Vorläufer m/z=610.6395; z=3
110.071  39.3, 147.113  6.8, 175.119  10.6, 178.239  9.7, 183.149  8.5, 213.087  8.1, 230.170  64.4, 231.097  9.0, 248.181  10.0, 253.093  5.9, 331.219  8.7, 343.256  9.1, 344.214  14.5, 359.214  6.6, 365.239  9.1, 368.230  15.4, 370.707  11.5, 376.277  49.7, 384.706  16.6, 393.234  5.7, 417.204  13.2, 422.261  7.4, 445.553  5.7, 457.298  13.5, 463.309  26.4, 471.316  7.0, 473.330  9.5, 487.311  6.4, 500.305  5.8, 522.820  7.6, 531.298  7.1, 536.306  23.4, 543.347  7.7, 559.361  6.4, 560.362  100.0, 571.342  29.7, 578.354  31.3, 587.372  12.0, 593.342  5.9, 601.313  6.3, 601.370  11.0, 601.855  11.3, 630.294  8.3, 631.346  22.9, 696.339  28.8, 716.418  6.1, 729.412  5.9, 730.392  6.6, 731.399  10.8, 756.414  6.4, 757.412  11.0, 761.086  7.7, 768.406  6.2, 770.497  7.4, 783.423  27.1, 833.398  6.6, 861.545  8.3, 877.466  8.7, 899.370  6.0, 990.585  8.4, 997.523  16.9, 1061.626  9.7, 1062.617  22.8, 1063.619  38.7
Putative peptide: (+229.16)-NINPDVDHC(+57.02)C(+57.02)K(+229.16) [0.99]
Formula: C70[13C]8H126N20[15N]2O24S2
Error: +0.0 ppm
Share of listed intensity explained: 36%
Cleavages seen: 8 of 10
Species: Felis catus
Explained peaks:
- 110.071: H immonium
- 230.170: tag ion
- 344.214: b1
- 376.277: y1
- 417.204: y4++
- 457.298: b2
- 536.306: y2
- 543.347: a3
- 571.342: b3
- 630.294: y8++
- 696.339: y3
- 783.423: b5
- 833.398: y4
- 997.523: b7

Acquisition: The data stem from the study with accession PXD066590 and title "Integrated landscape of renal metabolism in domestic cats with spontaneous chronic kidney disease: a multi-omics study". Sample: Felis catus. Sample details: material: kidney medulla. The peptides result from digestion with trypsin. Instrument = Orbitrap Fusion Lumos.